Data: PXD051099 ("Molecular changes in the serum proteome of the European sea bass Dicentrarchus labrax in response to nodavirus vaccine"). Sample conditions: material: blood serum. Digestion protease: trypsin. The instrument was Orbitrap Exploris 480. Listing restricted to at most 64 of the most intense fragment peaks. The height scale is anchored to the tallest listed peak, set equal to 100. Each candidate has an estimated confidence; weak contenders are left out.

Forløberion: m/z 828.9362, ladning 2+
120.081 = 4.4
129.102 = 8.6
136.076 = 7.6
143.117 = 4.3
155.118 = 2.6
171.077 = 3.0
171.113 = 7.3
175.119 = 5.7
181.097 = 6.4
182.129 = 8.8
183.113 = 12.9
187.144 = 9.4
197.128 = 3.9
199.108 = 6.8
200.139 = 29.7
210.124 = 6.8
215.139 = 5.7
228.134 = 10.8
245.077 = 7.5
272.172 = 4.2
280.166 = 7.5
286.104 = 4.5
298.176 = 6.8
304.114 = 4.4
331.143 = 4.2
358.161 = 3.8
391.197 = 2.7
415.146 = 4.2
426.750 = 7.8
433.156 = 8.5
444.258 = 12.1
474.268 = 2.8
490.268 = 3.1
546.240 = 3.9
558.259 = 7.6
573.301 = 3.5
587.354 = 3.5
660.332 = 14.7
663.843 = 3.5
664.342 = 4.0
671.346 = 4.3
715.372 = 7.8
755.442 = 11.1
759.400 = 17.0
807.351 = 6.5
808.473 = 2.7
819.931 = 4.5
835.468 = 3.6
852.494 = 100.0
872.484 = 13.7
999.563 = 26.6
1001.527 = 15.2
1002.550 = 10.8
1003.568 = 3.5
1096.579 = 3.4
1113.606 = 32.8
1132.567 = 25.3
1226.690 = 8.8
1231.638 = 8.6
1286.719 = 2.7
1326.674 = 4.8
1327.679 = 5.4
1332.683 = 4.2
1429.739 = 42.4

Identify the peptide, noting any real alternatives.
1) QVPTVMEIVSEPATR, 99%

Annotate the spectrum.
175.119  y1
200.139  a2
210.124  b2-H2O
228.134  b2
280.166  internal-VPT-H2O
298.176  internal-VPT
444.258  y4
558.259  internal-PTVME
573.301  y5
660.332  y6
671.346  internal-PTVMEI
715.372  y13²⁺
759.400  y7
819.931  p-H2O²⁺
872.484  y8
1001.527  y9
1132.567  y10
1231.638  y11
1332.683  y12
1429.739  y13
Another precursor seems to contribute: STDELNFPPALTTPR/2 at m/z 829.92, with y2 272.172, b3 304.114, b4 433.156, y4 474.268, b5 546.240, y5 587.354, y7 755.442, b7 807.351, y8 852.494, y9 999.563, y10 1113.606, y11 1226.690